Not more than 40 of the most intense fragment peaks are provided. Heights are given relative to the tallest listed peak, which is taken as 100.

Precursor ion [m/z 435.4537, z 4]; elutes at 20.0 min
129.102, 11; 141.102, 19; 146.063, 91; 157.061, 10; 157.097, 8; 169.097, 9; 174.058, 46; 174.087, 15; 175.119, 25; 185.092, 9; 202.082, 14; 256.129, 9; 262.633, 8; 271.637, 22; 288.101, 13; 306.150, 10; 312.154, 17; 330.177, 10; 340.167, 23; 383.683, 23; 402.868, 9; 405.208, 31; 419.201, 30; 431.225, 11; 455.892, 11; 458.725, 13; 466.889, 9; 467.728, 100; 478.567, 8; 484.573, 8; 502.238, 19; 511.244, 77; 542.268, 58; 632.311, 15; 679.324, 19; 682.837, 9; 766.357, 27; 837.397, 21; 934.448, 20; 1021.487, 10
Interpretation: (ac)-MNSTK(gg)SPASHHTER
Match probability: 99%
Modified residues: acetylation on the N-terminus and a diglycine remnant of ubiquitin on K5
Calculated monoisotopic mass: 1737.7853 Da
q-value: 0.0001
Protein: C-type lectin domain family 4 member E (Clec4e, Q9R0Q8)
Measured neutral mass: 1737.786 Da
Peak assignments: 141.102 (PA-CO internal); 146.063 (a1+); 157.097 (SP-CO internal); 169.097 (PA internal); 174.058 (b1+); 174.087 (NS-CO internal); 175.119 (y1+); 185.092 (SP internal); 202.082 (NS internal); 256.129 (SPA internal); 262.633 (y4-H2O++); 271.637 (y4++); 288.101 (b2+); 312.154 (y8+++); 330.177 (K(gg)S internal); 340.167 (y5++); 383.683 (y6++); 405.208 (y3+); 419.201 (y7++); 431.225 (STK(gg) internal); 458.725 (y8-H2O++); 467.728 (y8++); 484.573 (y12+++); 502.238 (y9-H2O++); 511.244 (y9++); 542.268 (y4+); 632.311 (y10++); 679.324 (y5+); 682.837 (y11++); 766.357 (y6+); 837.397 (y7+); 934.448 (y8+); 1021.487 (y9+)

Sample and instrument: Sample species: Mus musculus. Conditions of this sample: material: macrophages; treatment: lipopolysaccharide; extract: K-ε-GG ubiquitin remnant peptide enrichment. Digestion protease: trypsin. Acquisition: HCD on Q Exactive.